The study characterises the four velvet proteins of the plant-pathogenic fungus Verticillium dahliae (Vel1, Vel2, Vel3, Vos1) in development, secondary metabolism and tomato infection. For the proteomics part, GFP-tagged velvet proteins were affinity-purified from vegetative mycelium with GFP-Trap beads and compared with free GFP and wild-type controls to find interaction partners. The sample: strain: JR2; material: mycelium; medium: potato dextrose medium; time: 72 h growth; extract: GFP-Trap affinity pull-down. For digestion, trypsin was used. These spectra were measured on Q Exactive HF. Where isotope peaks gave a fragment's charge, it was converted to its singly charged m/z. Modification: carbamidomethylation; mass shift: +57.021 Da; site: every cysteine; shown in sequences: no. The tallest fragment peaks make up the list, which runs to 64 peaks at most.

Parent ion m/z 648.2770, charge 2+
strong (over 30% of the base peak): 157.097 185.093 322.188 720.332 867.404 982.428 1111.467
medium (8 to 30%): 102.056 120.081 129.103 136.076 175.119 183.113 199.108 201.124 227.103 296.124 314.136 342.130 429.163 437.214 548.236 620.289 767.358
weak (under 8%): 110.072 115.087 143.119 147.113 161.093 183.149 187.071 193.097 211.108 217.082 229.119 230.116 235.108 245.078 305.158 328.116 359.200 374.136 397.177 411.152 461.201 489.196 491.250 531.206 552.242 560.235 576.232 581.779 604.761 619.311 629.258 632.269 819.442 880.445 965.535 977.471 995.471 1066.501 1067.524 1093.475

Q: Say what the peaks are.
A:
mz,ion
175.119,y1
322.188,y2
437.214,y3
552.242,y4
720.332,y6
867.404,y7
982.428,y8
1111.467,y9
604.761,y10(2+)
185.093,b2
314.136,b3
429.163,b4
576.232,b5
305.158,y2-NH3
632.269,y5-NH3
296.124,b3-H2O
411.152,b4-H2O
629.258,b6-H2O
157.097,a2
548.236,a5
199.108,int. PE-CO
217.082,int. ED-CO
227.103,int. PE
245.078,int. ED
328.116,int. PDD
342.130,int. PED
489.196,int. PEDF
560.235,int. PEDFA
102.056,imm. E
120.081,imm. F

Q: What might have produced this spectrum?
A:
1) SPEDFAPDDFR: probable, 90%